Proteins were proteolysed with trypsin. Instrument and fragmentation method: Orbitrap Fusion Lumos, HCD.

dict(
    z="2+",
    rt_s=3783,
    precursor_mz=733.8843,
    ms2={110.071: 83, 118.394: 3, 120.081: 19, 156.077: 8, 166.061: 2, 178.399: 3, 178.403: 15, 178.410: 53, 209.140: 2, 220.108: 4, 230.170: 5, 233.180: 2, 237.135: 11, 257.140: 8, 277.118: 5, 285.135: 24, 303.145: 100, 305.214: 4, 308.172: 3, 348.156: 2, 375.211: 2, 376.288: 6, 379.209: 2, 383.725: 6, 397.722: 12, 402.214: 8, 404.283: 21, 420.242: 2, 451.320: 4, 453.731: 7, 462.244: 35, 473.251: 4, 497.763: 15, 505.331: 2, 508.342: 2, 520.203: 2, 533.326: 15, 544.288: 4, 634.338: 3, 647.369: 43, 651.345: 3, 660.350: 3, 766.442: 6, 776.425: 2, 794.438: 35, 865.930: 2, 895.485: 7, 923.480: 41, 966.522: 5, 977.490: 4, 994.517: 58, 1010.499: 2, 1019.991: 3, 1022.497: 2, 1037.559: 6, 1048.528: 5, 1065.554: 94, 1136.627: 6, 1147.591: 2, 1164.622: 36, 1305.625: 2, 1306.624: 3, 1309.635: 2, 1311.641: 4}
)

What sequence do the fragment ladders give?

The 2+ precursor at m/z 733.8843 corresponds to a neutral mass of 1465.754 Da.

Stepping through the y ions from the C-terminus, beginning from water plus a proton (19.018):
y2 303.145: +284.127 = tentatively F + H, order unknown
y3 402.214: +99.069 = V
y4 473.251: +71.037 = A
y5 544.288: +71.037 = A
From: last y ion; to: whole peptide (MH+); difference: 922.47 = a gap, not read here

Stepping through the b ions from the N-terminus, beginning from a proton (1.007):
b1 404.283: +403.276 = V with the terminal +304.21
b2 533.326: +129.043 = E
b3 647.369: +114.043 = N
b4 794.438: +147.069 = F
b5 923.480: +129.042 = E
b6 994.517: +71.037 = A
b7 1065.554: +71.037 = A
b8 1164.622: +99.068 = V
Last b ion to whole peptide (MH+, less water): 284.13 = tentatively F + H, order unknown

Together the steps give [+304.2071]-VENFEAAV<gap 284.127>, with each open stretch written as its mass.

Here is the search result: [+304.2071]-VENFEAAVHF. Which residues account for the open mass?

284.127 = HF (calculated 284.127)
The peptide's calculated mass is 1465.753 Da.

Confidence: very high
Assignments:
* 303.145 = y2
* 402.214 = y3
* 473.251 = y4
* 544.288 = y5
* 404.283 = b1
* 533.326 = b2
* 647.369 = b3
* 794.438 = b4
* 923.480 = b5
* 994.517 = b6
* 1065.554 = b7
* 1164.622 = b8
* 651.345 = b9++
* 285.135 = y2-H2O
* 776.425 = b4-H2O
* 977.490 = b6-NH3
* 1048.528 = b7-NH3
* 1147.591 = b8-NH3
* 376.288 = a1
* 505.331 = a2
* 766.442 = a4
* 895.485 = a5
* 966.522 = a6
* 1037.559 = a7
* 1136.627 = a8
* 209.140 = internal-VH-CO
* 237.135 = internal-VH
* 277.118 = internal-FE
* 308.172 = internal-AVH
* 348.156 = internal-FEA
* 379.209 = internal-AAVH
* 520.203 = internal-ENFE
* 110.071 = imm. H
* 120.081 = imm. F
* 305.214 = cleaved tag